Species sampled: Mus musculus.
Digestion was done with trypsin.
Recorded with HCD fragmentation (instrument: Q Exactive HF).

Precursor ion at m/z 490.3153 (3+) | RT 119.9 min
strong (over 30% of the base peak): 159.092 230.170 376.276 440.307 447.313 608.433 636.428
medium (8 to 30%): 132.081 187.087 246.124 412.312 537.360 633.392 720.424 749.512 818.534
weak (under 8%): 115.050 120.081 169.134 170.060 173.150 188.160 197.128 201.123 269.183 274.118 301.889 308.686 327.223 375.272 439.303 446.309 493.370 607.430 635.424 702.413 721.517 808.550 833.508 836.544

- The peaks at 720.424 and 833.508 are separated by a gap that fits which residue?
  A gap of 113.084 fits leucine or isoleucine (L/I), residue mass 113.084.

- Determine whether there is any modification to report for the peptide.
  Yes, as follows: a TMT 6/10/11-plex tag on the N-terminus and a TMT 6/10/11-plex tag on K9.

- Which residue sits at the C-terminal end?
  It is lysine (K).

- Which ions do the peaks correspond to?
  159.092: W immonium | 169.134: PV-CO internal | 197.128: PV internal | 201.123: IS internal | 230.170: cleaved tag | 246.124: SW-CO internal | 274.118: SW internal | 308.686: y3-NH3 2+ | 327.223: b1 | 376.276: y1 | 412.312: a2 | 440.307: b2 | 447.313: y2 | 537.360: b3 | 608.433: a4 | 633.392: y3 | 636.428: b4 | 702.413: y4-H2O | 720.424: y4 | 721.517: a5 | 749.512: b5 | 808.550: a6 | 818.534: b6-H2O | 833.508: y5 | 836.544: b6

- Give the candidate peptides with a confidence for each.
  1. [+229.1629]-PLPVISWAK[+229.1629] - high